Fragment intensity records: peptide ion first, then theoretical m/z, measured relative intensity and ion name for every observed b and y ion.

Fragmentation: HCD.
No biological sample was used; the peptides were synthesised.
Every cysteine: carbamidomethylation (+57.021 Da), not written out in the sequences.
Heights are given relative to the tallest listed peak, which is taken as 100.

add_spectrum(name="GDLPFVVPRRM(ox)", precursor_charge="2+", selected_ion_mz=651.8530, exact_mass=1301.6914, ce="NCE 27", masses=np.array([509.2867, 565.8288, 569.3300, 575.3082, 1017.5662]), heights=np.array([8, 100, 4, 2, 1]), ann=["y(8)^2", "y(9)^2", "b(10)^2", "y(4)", "y(8)"])

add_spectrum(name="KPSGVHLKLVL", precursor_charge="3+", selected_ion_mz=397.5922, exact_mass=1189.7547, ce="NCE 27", masses=np.array([132.1019, 157.0972, 226.1550, 231.1703, 303.6715, 313.1870, 360.2136, 361.7498, 370.2085, 424.2610, 439.7947, 469.2769, 480.8031, 483.3108, 530.3373, 531.8372, 585.4334, 606.3358, 719.4199, 722.4923, 847.5148, 878.5822, 965.6143]), heights=np.array([59, 4, 5, 15, 10, 6, 8, 10, 2, 19, 2, 12, 31, 11, 27, 100, 10, 4, 19, 9, 2, 3, 4]), ann=["y(1)", "b(3)^2", "b(2)", "y(2)", "b(6)^2", "b(3)", "b(7)^2", "y(6)^2", "b(4)", "b(8)^2", "y(8)^2", "b(5)", "b(9)^2", "y(9)^2", "b(10)^2", "y(10)^2", "y(5)", "b(6)", "b(7)", "y(6)", "b(8)", "y(8)", "y(9)"])

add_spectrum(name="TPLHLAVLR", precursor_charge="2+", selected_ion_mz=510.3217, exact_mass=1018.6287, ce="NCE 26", masses=np.array([175.1190, 199.1077, 288.2030, 312.1918, 354.7294, 387.2714, 411.2714, 449.2507, 458.3085, 459.7978, 562.3348, 571.3926, 633.3719, 708.4515, 732.4403, 821.5356, 845.5244, 918.5883]), heights=np.array([15, 26, 7, 20, 88, 11, 67, 29, 59, 100, 17, 97, 6, 91, 7, 48, 5, 4]), ann=["y(1)", "b(2)", "y(2)", "b(3)", "y(6)^2", "y(3)", "y(7)^2", "b(4)", "y(4)", "y(8)^2", "b(5)", "y(5)", "b(6)", "y(6)", "b(7)", "y(7)", "b(8)", "y(8)"])

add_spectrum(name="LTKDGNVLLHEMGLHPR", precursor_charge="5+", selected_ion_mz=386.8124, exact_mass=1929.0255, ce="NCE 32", masses=np.array([136.5895, 175.1190, 205.1190, 215.1390, 261.6610, 272.1717, 290.1717, 326.1642, 355.6920, 363.8589, 401.5536, 409.2306, 420.2133, 458.2609, 488.7427, 522.3147, 545.2847, 579.3362, 601.8268, 629.3253, 651.3610, 708.3824, 710.3766, 728.3937, 839.4193, 878.4642, 976.4781, 1089.5623]), heights=np.array([2, 63, 14, 3, 2, 100, 4, 20, 6, 6, 3, 27, 4, 2, 81, 5, 25, 31, 12, 3, 6, 2, 47, 5, 49, 2, 11, 3]), ann=["y(2)^2", "y(1)", "y(3)^2", "b(2)", "y(4)^2", "y(2)", "y(5)^2", "y(8)^3", "y(6)^2", "y(9)^3", "y(10)^3", "y(3)", "y(7)^2", "b(4)", "y(8)^2", "y(4)", "y(9)^2", "y(5)", "y(10)^2", "b(6)", "y(11)^2", "y(12)^2", "y(6)", "b(7)", "y(7)", "b(16)^2", "y(8)", "y(9)"])

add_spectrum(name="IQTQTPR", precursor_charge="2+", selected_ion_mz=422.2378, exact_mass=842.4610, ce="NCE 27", masses=np.array([175.1190, 242.1499, 272.1717, 365.6957, 373.2194, 501.2780, 602.3256, 730.3842]), heights=np.array([5, 27, 8, 3, 9, 10, 100, 16]), ann=["y(1)", "b(2)", "y(2)", "y(6)^2", "y(3)", "y(4)", "y(5)", "y(6)"])

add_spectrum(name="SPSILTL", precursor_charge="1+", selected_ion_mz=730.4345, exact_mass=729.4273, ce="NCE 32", masses=np.array([132.1019, 185.0921, 233.1496, 272.1241, 346.2336, 385.2082, 498.2922, 599.3399]), heights=np.array([1, 55, 22, 100, 7, 80, 57, 19]), ann=["y(1)", "b(2)", "y(2)", "b(3)", "y(3)", "b(4)", "b(5)", "b(6)"])

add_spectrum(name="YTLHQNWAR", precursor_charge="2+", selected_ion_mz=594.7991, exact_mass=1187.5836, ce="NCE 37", masses=np.array([175.1190, 246.1561, 265.1183, 406.2015, 432.2354, 462.7436, 513.2674, 515.2612, 546.2783, 643.3198, 674.3369, 757.3628, 811.3958, 924.4799, 1025.5276]), heights=np.array([29, 7, 17, 83, 10, 11, 9, 6, 40, 3, 100, 2, 76, 36, 9]), ann=["y(1)", "y(2)", "b(2)", "y(6)^2", "y(3)", "y(7)^2", "y(8)^2", "b(4)", "y(4)", "b(5)", "y(5)", "b(6)", "y(6)", "y(7)", "y(8)"])

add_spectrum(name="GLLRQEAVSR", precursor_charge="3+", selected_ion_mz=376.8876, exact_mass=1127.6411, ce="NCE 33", masses=np.array([171.1128, 175.1190, 262.1510, 284.6819, 361.2194, 423.2330, 432.2565, 440.2980, 479.7751, 536.3171, 561.2991, 568.3566, 689.3577, 697.3992, 768.4363]), heights=np.array([9, 16, 15, 2, 21, 16, 18, 4, 100, 1, 11, 2, 14, 13, 2]), ann=["b(2)", "y(1)", "y(2)", "b(5)^2", "y(3)", "y(7)^2", "y(4)", "b(4)", "y(8)^2", "y(9)^2", "y(5)", "b(5)", "y(6)", "b(6)", "b(7)"])

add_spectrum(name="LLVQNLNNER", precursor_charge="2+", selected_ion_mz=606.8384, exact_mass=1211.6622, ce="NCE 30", masses=np.array([175.1190, 227.1754, 304.1616, 326.2438, 418.2045, 444.2201, 493.7543, 532.2474, 645.3315, 759.3744, 887.4330, 986.5014, 1099.5854]), heights=np.array([21, 88, 4, 11, 8, 11, 10, 32, 26, 92, 100, 91, 9]), ann=["y(1)", "b(2)", "y(2)", "b(3)", "y(3)", "y(7)^2", "y(8)^2", "y(4)", "y(5)", "y(6)", "y(7)", "y(8)", "y(9)"])

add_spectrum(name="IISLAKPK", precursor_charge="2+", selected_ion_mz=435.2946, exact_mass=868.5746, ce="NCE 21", masses=np.array([147.1128, 227.1754, 244.1656, 314.2074, 322.2105, 372.2605, 378.7525, 443.2976, 556.3817, 643.4138, 756.4978]), heights=np.array([1, 34, 2, 4, 4, 2, 6, 7, 5, 100, 7]), ann=["y(1)", "b(2)", "y(2)", "b(3)", "y(6)^2", "y(3)", "y(7)^2", "y(4)", "y(5)", "y(6)", "y(7)"])

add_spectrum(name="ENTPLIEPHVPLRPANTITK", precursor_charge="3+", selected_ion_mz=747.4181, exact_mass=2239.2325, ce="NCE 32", masses=np.array([147.1128, 244.0928, 248.1605, 345.1405, 361.2445, 555.8351, 605.3693, 673.8988, 722.4252, 744.4250, 786.9465, 843.4885, 900.0305, 900.5261, 948.5569, 999.0807, 1110.6630, 1209.7313, 1346.7903, 1443.8430, 1572.8856, 1685.9697]), heights=np.array([12, 31, 19, 10, 1, 9, 6, 15, 100, 6, 31, 41, 18, 15, 66, 4, 52, 9, 3, 15, 2, 1]), ann=["y(1)", "b(2)", "y(2)", "b(3)", "y(3)", "y(10)^2", "y(11)^2", "y(12)^2", "y(13)^2", "y(7)", "y(14)^2", "y(15)^2", "y(16)^2", "y(8)", "y(17)^2", "y(18)^2", "y(10)", "y(11)", "y(12)", "y(13)", "y(14)", "y(15)"])

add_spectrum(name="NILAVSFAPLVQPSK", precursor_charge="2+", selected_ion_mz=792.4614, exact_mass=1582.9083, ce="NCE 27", masses=np.array([147.1128, 228.1343, 234.1448, 331.1976, 341.2183, 412.2554, 459.2562, 511.3239, 558.3246, 598.3559, 671.4086, 678.8979, 745.4243, 768.4614, 816.4614, 839.4985, 913.5142, 986.5670, 1026.5983, 1073.5990, 1125.6666, 1172.6674, 1243.7045, 1253.7252, 1356.7886]), heights=np.array([4, 57, 2, 35, 57, 65, 16, 20, 7, 9, 2, 2, 3, 71, 12, 46, 2, 39, 3, 100, 3, 51, 45, 1, 24]), ann=["y(1)", "b(2)", "y(2)", "y(3)", "b(3)", "b(4)", "y(4)", "b(5)", "y(5)", "b(6)", "y(6)", "y(13)^2", "b(7)", "y(7)", "b(8)", "y(8)", "b(9)", "y(9)", "b(10)", "y(10)", "b(11)", "y(11)", "y(12)", "b(12)", "y(13)"])

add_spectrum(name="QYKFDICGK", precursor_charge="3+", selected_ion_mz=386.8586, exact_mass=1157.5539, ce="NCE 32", masses=np.array([147.1128, 182.5861, 204.1343, 239.1281, 292.1292, 364.1649, 434.2233, 477.2490, 506.7315, 567.2925, 592.2759, 682.3195, 739.3444, 867.4393]), heights=np.array([24, 3, 47, 2, 1, 100, 4, 21, 1, 1, 15, 1, 13, 1]), ann=["y(1)", "y(3)^2", "y(2)", "y(4)^2", "b(2)", "y(3)", "y(7)^2", "y(4)", "b(8)^2", "b(4)", "y(5)", "b(5)", "y(6)", "y(7)"])

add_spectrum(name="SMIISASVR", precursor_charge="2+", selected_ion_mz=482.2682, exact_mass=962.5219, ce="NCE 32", masses=np.array([175.1190, 219.0798, 332.1638, 361.2194, 432.2565, 519.2885, 632.3726, 745.4567]), heights=np.array([8, 58, 19, 4, 12, 90, 100, 65]), ann=["y(1)", "b(2)", "b(3)", "y(3)", "y(4)", "y(5)", "y(6)", "y(7)"])